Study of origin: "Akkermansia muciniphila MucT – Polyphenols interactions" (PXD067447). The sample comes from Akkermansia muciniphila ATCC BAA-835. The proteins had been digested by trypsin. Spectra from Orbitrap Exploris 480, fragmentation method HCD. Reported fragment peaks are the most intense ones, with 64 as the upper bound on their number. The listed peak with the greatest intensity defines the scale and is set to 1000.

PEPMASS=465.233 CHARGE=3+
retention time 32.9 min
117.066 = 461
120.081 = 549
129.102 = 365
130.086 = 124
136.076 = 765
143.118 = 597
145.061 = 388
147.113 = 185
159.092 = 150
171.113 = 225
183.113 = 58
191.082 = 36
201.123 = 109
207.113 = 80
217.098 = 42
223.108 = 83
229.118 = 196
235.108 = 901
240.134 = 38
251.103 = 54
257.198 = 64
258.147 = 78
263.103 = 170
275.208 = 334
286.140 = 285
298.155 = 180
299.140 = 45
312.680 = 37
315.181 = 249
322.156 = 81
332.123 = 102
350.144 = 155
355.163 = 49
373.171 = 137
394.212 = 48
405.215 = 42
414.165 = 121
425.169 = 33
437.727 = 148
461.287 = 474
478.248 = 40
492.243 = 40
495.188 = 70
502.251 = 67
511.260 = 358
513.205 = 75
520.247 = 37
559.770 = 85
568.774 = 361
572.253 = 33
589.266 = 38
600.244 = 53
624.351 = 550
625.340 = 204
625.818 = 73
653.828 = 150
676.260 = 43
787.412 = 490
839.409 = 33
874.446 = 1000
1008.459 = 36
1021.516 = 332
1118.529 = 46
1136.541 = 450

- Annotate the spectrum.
  147.113 [y1]; 275.208 [y2]; 461.287 [y3]; 624.351 [y4]; 312.680 [y4++]; 787.412 [y5]; 394.212 [y5++]; 874.446 [y6]; 437.727 [y6++]; 1021.516 [y7]; 511.260 [y7++]; 1136.541 [y8]; 568.774 [y8++]; 653.828 [y10++]; 145.061 [b2]; 258.147 [b3]; 373.171 [b4]; 129.102 [y1-H2O]; 130.086 [y1-NH3]; 257.198 [y2-H2O]; 502.251 [y7-H2O++]; 1118.529 [y8-H2O]; 559.770 [y8-H2O++]; 240.134 [b3-H2O]; 355.163 [b4-H2O]; 589.266 [b6-H2O]; 117.066 [a2]; 143.118 [internal-GL-CO]; 171.113 [internal-GL]; 201.123 [internal-LD-CO]; 207.113 [internal-FS-CO]; 217.098 [internal-FS-H2O]; 223.108 [internal-SY-CO]; 229.118 [internal-LD]; 235.108 [internal-FS]; 251.103 [internal-SY]; 263.103 [internal-DF]; 286.140 [internal-GLD]; 315.181 [internal-WK]; 414.165 [internal-SYY]; 478.248 [internal-YWK]; 600.244 [internal-SYYW]; 120.081 [imm(F)]; 136.076 [imm(Y)]; 159.092 [imm(W)]

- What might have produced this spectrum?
  SGLDFSYYWKK
Est. probability: 0.99
Other candidates: nothing close

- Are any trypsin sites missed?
  Missed cleavage count: 1; located after K10.

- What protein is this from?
  Glycosyl transferase family 2 (Amuc_0754, B2UQ55), residues 320 to 330.